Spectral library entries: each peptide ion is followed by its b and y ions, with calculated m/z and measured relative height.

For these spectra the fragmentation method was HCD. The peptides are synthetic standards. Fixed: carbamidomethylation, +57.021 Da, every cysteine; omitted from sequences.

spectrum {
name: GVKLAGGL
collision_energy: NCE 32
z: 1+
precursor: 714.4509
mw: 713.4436
mass/charge	intensity	annotation
132.102	30	y1+
157.097	40	b2+
189.123	30	y2+
246.145	80	y3+
285.192	200	b3+
317.182	60	y4+
398.276	999	b4+
430.266	160	y5+
469.313	709	b5+
526.335	200	b6+
558.361	400	y6+
583.356	130	b7+
657.429	20	y7+
}

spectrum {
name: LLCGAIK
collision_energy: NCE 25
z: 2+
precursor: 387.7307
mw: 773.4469
mass/charge	intensity	annotation
147.113	60	y1+
227.175	160	b2+
260.197	50	y2+
274.647	30	y5++
331.189	40	y6++
331.234	20	y3+
387.206	20	b3+
388.255	190	y4+
515.265	30	b5+
548.286	999	y5+
661.370	400	y6+
}

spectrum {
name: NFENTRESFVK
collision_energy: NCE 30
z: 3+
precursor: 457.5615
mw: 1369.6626
mass/charge	intensity	annotation
147.113	649	y1+
246.181	150	y2+
262.119	40	b2+
383.216	70	y6++
393.250	50	y3+
433.740	170	y7++
480.282	100	y4+
490.762	969	y8++
555.283	999	y9++
609.324	50	y5+
628.817	420	y10++
}

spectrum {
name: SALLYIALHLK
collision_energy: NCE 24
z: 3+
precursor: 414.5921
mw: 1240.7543
mass/charge	intensity	annotation
147.113	100	y1+
159.076	649	b2+
260.197	120	y2+
272.160	330	b3+
291.192	70	y5++
347.734	100	y6++
385.245	170	b4+
397.256	200	y3+
429.266	350	y7++
485.808	380	y8++
510.340	190	y4+
542.350	200	y9++
548.308	60	b5+
577.868	100	y10++
581.377	999	y5+
694.461	739	y6+
857.524	829	y7+
970.608	60	y8+
}

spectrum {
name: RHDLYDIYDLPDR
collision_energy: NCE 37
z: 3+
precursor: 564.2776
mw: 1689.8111
mass/charge	intensity	annotation
175.119	300	y1+
194.103	20	y3++
205.101	90	b3++
261.643	70	b4++
290.146	30	y2+
294.167	40	b2+
343.174	20	b5++
387.199	390	y3+
400.688	410	b6++
409.194	350	b3+
500.283	629	y4+
522.278	260	b4+
615.310	400	y5+
685.342	90	b5+
778.373	330	y6+
800.369	999	b6+
891.457	50	y7+
913.453	110	b7+
1006.484	40	y8+
1191.543	50	b9+
}

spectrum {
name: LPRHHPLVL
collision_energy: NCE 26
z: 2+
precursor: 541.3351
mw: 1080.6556
mass/charge	intensity	annotation
211.144	110	b2+
231.170	60	y2+
321.185	90	b5++
367.245	20	b3+
369.712	150	b6++
426.254	799	b7++
441.307	270	y4+
475.788	999	b8++
484.793	110	y8++
504.304	100	b4+
578.366	40	y5+
641.363	679	b5+
851.500	30	b7+
}

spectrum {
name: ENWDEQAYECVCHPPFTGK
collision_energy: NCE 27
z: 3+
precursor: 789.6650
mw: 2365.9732
mass/charge	intensity	annotation
147.113	190	y1+
204.134	60	y2+
244.093	380	b2+
430.172	110	b3+
549.303	50	y5+
601.776	260	y10++
646.356	849	y6+
666.297	320	y11++
747.829	749	y12++
783.347	999	y13++
847.377	629	y14++
911.898	619	y15++
943.445	220	y8+
969.411	899	y16++
1062.451	719	y17++
1202.545	120	y10+
1331.587	200	y11+
1494.650	70	y12+
}

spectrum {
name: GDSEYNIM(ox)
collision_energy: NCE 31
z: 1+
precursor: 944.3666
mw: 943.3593
mass/charge	intensity	annotation
166.053	919	y1+
260.088	180	b3+
279.137	999	y2+
389.130	410	b4+
393.180	260	y3+
552.194	300	b5+
666.237	240	b6+
779.321	220	b7+
}